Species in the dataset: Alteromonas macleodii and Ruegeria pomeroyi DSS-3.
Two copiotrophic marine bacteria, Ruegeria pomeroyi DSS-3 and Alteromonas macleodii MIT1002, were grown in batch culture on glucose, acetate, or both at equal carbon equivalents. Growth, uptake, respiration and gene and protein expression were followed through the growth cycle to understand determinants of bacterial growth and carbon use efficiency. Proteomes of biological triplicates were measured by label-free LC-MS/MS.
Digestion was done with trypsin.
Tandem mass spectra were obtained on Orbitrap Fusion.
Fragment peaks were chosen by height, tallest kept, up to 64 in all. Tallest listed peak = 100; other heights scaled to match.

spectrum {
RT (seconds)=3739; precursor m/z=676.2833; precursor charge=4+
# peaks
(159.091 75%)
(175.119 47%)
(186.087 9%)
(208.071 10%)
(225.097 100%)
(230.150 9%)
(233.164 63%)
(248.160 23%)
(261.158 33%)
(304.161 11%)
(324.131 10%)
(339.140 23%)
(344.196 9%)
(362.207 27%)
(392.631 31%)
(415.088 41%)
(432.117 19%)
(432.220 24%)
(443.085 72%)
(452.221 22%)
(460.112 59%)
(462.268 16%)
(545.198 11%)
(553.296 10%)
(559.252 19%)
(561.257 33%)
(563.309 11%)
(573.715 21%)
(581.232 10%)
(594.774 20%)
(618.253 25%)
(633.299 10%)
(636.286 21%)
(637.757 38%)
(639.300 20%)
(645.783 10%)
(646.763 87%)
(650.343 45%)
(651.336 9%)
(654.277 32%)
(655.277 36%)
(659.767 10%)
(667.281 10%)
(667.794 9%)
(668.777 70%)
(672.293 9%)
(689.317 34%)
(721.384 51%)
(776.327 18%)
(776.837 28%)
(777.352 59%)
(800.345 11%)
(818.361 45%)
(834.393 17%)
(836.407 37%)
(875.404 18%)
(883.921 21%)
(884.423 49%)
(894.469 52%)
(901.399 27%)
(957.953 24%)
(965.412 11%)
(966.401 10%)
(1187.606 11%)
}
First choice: SHNIGEVHDGAATM(+15.99)DWM(+15.99)EQEQER
How sure: very strong
Theoretical neutral mass: 2701.1133 Da
Mass error: -3.4 ppm
Backbone bonds with an ion: 12 of 22
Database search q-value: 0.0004
From protein: Elongation factor G (fusA, Q5LMR4)
Location: 37-59
Organism: Ruegeria pomeroyi
Neutral mass: 2701.104 Da
Fragment annotation: 175.119 is y1+ +R, 304.161 is y2+ +E, 432.220 is y3+ +Q, 561.257 is y4+ +E, 689.317 is y5+ +Q, 818.361 is y6+ +E, 225.097 is b2+ +SH, 339.140 is b3+ +N, 452.221 is b4+ +I, 559.252 is b11++, 594.774 is b12++ +A, 776.327 is b15++ +TM(+15.99)D, 672.293 is y5-NH3+, 800.345 is y6-H2O+, 901.399 is y7-CH4SO+, 636.286 is b13-H2O++, 159.091 is immonium W